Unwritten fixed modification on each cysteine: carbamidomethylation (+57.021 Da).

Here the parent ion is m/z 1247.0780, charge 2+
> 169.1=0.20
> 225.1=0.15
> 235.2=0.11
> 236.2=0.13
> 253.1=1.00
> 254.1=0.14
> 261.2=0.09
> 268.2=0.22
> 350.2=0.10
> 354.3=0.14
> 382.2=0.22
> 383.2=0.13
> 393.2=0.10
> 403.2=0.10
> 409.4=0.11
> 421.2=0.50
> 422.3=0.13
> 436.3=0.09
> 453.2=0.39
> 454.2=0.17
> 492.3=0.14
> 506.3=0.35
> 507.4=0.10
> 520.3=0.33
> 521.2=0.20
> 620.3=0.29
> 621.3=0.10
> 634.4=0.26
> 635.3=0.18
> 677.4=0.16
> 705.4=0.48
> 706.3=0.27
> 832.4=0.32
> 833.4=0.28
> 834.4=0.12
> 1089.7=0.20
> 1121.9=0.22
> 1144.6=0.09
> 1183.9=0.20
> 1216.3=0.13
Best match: DHPAVNAPVIEM[+15.9949]M[+15.9949]SHPDNPYVK
Reliability: fairly confident, 90%
Mods: oxidation on M12 and oxidation on M13; Theoretical neutral mass: 2492.1464 Da; Share of listed intensity explained: 57%; Backbone bonds with an ion: 10 of 21; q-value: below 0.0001
Ion assignments: 225.1 (a2), 235.2 (b2-H2O), 253.1 (b2), 350.2 (b3), 393.2 (a4), 403.2 (b4-H2O), 409.4 (y3), 421.2 (b4), 422.3 (b4 13C), 492.3 (a5), 506.3 (y4), 507.4 (y4 13C), 520.3 (b5), 620.3 (y5), 621.3 (y5 13C), 634.4 (b6), 705.4 (b7), 706.3 (b7 13C), 832.4 (y7)

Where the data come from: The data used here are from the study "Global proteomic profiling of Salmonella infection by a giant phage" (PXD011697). The sample was digested using trypsin. Instrument used: Orbitrap Fusion Lumos. Expect fragment mass errors of up to 0.5 m/z.